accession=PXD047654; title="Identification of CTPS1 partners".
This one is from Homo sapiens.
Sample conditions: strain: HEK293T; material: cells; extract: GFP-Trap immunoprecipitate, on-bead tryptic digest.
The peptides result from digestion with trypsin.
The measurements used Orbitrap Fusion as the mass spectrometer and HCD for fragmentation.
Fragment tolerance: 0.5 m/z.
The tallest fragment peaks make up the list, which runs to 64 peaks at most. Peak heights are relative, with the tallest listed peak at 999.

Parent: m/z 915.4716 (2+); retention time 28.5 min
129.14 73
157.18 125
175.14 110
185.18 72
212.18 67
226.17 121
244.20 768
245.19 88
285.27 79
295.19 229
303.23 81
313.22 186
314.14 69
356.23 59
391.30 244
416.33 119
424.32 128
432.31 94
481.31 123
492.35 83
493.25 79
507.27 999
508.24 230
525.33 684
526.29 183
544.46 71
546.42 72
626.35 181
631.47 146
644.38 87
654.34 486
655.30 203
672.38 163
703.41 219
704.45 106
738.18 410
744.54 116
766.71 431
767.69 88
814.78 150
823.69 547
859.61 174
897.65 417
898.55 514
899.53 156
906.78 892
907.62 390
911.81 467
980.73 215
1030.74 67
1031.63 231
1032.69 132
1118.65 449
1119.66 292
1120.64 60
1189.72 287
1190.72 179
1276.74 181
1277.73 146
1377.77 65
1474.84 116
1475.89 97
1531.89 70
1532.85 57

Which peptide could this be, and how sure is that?
AINGPTSASGDDISKLQR (99%)

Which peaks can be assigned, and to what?
a2 or y1-H2O = 157.18, y1 = 175.14, b2 = 185.18, y2-H2O = 285.27, y2 = 303.23, b4 = 356.23, y3 = 416.33, y4 = 544.46, y5 = 631.47, y14 2+ = 738.18, y6 = 744.54, y15 2+ = 766.71, y16 2+ = 823.69, y7 = 859.61, prec-H2O 2+ = 906.78, y9 = 1031.63, y9 iso1 = 1032.69, y10 = 1118.65, y10 iso1 = 1119.66, y11 = 1189.72, y11 iso1 = 1190.72, y12 = 1276.74, y12 iso1 = 1277.73, y13 = 1377.77, y14 = 1474.84, y14 iso1 = 1475.89, y15 = 1531.89, y15 iso1 = 1532.85

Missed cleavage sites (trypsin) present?
1 (after K15).